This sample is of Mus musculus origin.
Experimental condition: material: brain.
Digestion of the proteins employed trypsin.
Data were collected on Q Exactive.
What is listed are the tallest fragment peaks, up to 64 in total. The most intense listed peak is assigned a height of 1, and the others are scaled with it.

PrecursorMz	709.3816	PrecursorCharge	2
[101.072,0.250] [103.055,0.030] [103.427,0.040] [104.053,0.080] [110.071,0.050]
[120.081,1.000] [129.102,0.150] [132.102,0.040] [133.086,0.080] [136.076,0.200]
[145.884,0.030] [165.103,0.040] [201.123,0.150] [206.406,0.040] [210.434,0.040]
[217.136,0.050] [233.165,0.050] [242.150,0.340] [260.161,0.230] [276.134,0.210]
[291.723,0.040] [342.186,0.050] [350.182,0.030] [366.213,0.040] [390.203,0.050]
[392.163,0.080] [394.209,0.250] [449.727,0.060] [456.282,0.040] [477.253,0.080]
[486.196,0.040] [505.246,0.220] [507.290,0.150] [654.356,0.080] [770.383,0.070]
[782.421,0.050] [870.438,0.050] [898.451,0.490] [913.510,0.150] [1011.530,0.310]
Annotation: 101.072 imm. Q | 104.053 imm. M | 120.081 imm. F | 132.102 y1 | 136.076 imm. Y | 242.150 y2-H2O | 260.161 y2 | 276.134 FQ internal | 342.186 PMI internal | 390.203 y3-NH3 | 392.163 b3 | 394.209 PPAQ internal | 477.253 a4 | 505.246 b4 | 507.290 PPAQL internal | 654.356 PPAQLF internal | 770.383 b7 | 898.451 b8 | 913.510 y8 | 1011.530 b9
Interpretation: YPMIPPAQLFQL (99%)
Modified residues: none | Chemical formula: C69H104N14O16S | Precursor mass error: +0.8 ppm | Cleavages seen: 7 of 11 | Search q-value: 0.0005 | Source protein: BTB/POZ domain-containing protein 17 (Btbd17, Q9DB72) | Protein's organism: Mus musculus | Observed mass: 1416.749 Da | Peptide ends: one end was not made by the enzyme | Order not shown by the fragments: Y1-M3, P5-A7